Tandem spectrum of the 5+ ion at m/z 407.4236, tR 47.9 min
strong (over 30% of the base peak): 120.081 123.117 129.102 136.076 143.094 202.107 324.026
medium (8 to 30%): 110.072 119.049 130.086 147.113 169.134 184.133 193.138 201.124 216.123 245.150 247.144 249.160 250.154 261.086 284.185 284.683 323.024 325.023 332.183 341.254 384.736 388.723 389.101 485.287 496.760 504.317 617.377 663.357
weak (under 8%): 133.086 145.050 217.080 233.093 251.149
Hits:
1. KVIYFNYLSELHEHLK (0.90)
Formula: C97H145N23O25 | Calculated mass: 2032.0782 Da | Error: +1.7 ppm | Intensity explained: 43% | Backbone bonds with an ion: 6 of 15 | From protein: Rho GTPase-activating protein 8 (ARHGAP8, P85298) | Observed mass: 2032.082 Da | Order not fixed by the main ion series: K1-I3, F5-L8, S9-E10, H12-L15
Ions assigned: imm H at 110.072 | imm F at 120.081 | y1-H2O+ at 129.102 | y1-NH3+ at 130.086 | imm Y at 136.076 | y1+ at 147.113 | y5++ at 332.183 | b3+ at 341.254 | y6++ at 388.723 | y8++ at 496.760 | b4+ at 504.317 | y5+ at 663.357

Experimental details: Source organism: Homo sapiens. The sample: strain: HEK293T; material: cells; genotype: Flag empty vector; treatment: pull-down control (Flag empty vector); extract: anti-Flag immunoprecipitate. Cleavage enzyme: trypsin. The fragmentation method was HCD, and the measurements were made on Q Exactive.